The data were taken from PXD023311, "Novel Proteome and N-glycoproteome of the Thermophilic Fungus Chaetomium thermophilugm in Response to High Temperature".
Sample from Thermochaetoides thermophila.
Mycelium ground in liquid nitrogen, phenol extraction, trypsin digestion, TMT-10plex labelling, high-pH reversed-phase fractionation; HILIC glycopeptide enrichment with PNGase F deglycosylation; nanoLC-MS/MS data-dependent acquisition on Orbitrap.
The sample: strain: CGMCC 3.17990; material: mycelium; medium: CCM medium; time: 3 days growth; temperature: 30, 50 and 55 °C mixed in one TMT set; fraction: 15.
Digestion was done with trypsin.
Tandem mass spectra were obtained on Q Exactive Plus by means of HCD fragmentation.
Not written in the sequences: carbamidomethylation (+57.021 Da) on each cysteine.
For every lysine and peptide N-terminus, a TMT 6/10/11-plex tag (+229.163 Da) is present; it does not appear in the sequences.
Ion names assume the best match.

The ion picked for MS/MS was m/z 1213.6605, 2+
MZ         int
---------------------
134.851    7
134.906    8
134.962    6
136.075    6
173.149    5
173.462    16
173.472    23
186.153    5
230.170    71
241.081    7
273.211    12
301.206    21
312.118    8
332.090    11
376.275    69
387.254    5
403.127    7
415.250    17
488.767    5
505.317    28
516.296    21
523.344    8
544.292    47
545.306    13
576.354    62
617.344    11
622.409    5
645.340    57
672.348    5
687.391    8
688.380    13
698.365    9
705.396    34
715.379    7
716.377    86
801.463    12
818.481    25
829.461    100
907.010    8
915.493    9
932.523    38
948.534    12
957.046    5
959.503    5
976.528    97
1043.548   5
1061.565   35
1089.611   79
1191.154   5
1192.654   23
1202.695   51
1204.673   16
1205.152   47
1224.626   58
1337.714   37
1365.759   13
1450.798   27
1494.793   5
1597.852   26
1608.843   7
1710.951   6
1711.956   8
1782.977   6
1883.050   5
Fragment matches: y1+ 376.275, y2+ 505.317, y3+ 576.354, y4+ 705.396, y5+ 818.481, y6+ 932.523, y7+ 1061.565, y8+ 1224.626, y9+ 1337.714, y10+ 1450.798, y11+ 1597.852, y12+ 1710.951, b1+ 301.206, b2+ 415.250, b3+ 544.292, b4+ 645.340, b5+ 716.377, b6+ 829.461, b7+ 976.528, b8+ 1089.611, b9+ 1202.695, b10+ 1365.759, b11+ 1494.793, b12+ 1608.843, y4-H2O+ 687.391, y6-NH3+ 915.493, y7-H2O+ 1043.548, b5-H2O+ 698.365, b7-NH3+ 959.503, a1+ 273.211, a2+ 387.254, a3+ 516.296, a4+ 617.344, a5+ 688.380, a6+ 801.463, a7+ 948.534, prec-NH3++ 1205.152, Y immonium 136.075, cleaved tag 230.170, y12+ isotope 1711.956
Peptide: ANETALFLLYENLEAEK [99%]
Formula: C105[13C]8H178N22[15N]2O34 | Error: -3.4 ppm | Matched intensity: 86% | Bond coverage: 16 of 16 | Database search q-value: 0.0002 | From protein: K Homology domain-containing protein (CTHT_0025510, G0S5Z9) | Position in protein: 333-349 | Observed mass: 2425.306 Da | Order taken from the database: none